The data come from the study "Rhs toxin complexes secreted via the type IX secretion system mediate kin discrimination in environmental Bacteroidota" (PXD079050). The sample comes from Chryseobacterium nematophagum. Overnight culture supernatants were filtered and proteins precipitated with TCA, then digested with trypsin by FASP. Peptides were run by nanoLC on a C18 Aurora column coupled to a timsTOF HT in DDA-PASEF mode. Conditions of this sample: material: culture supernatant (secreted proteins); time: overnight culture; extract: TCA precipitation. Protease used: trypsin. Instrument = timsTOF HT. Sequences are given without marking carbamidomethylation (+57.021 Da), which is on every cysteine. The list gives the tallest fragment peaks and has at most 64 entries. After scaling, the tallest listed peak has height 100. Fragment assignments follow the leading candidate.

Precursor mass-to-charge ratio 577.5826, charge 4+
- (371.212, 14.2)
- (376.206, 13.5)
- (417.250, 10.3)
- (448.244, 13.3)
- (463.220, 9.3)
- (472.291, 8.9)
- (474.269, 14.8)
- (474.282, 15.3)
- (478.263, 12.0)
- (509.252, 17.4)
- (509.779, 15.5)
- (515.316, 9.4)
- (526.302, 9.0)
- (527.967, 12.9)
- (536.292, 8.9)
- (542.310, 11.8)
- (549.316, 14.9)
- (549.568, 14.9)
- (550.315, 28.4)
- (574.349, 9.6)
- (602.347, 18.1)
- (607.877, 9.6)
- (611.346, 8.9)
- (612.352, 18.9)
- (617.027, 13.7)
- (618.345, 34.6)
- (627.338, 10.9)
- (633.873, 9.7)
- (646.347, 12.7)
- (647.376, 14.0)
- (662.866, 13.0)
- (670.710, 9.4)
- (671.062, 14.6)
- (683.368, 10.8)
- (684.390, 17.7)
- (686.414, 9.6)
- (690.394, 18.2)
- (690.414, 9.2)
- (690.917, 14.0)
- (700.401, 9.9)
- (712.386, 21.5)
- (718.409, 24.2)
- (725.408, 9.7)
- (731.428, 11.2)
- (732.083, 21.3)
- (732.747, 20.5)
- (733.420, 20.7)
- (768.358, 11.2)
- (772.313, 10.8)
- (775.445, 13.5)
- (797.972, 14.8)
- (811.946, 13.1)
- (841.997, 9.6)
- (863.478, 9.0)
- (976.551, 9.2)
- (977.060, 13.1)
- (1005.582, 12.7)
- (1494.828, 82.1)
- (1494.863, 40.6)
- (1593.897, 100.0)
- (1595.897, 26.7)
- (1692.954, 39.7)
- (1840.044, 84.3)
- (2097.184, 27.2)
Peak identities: 448.244: y4+, 618.345: y6+, 731.428: y7+, 633.873: y11++, 690.414: y12++, 1494.828: y13+, 1593.897: y14+, 1692.954: y15+, 1840.044: y16+, 1005.582: y18++, 670.710: y18+++, 2097.184: y19+, 732.083: y20+++, 549.316: y20++++, 526.302: b14+++, 647.376: b12-NH3++, 417.250: AVFV internal, 549.568: y20++++ isotope, 690.917: y12++ isotope
Putative IDs: {"LPSAVFVVDILREHIAVTEAK": 0.99}
Monoisotopic mass: 2306.2998 Da
Mass error: +0.6 ppm
Share of listed intensity explained: 45%
Bonds covered: 12 of 20
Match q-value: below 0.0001
Species: Chryseobacterium nematophagum
Neutral mass: 2306.301 Da
Residues the ladder does not order: A4-V5, L11-H14, A16-V17, T18-K21